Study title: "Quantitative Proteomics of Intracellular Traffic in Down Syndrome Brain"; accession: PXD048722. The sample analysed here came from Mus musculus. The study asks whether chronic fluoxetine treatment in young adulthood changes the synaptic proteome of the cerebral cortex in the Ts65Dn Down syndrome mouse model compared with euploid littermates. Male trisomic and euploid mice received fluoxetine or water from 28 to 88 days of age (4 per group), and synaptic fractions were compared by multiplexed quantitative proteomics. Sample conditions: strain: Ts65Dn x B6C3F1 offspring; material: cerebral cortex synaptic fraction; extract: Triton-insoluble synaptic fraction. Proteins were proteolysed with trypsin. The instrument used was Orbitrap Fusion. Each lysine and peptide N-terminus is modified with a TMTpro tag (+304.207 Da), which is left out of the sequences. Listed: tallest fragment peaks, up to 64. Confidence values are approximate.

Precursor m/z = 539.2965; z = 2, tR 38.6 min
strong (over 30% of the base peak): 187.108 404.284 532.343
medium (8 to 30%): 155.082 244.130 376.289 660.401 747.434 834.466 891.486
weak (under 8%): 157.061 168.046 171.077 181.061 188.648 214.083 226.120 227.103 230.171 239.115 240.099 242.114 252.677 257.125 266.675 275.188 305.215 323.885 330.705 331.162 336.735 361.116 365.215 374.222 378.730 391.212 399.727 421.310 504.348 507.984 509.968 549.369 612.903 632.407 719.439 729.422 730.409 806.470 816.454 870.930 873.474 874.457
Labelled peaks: y2 (187.108), y3 (244.130), y4 (331.162), b1 (404.284), b2 (532.343), b3 (660.401), b4 (747.434), b5 (834.466), b6 (891.486), y3-H2O (226.120), b4-H2O (729.422), b4-NH3 (730.409), b5-H2O (816.454), b6-H2O (873.474), b6-NH3 (874.457), a1 (376.289), a2 (504.348), a3 (632.407), a4 (719.439), a5 (806.470), GP internal (155.082), SGP internal (242.114), QQ internal (257.125), intact tag (305.215)
Possible peptides:
1. VQQSSGPA (99%)
Modified residues: only the fixed ones | Molecular formula: C39[13C]7H77N11[15N]2O16 | Theoretical neutral mass: 1076.5787 Da | Protein: Mitochondrial import inner membrane translocase subunit Tim10 (Timm10, P62073) | Species: Mus musculus | Measured neutral mass: 1076.578 Da | Order not shown by the fragments: P7-A8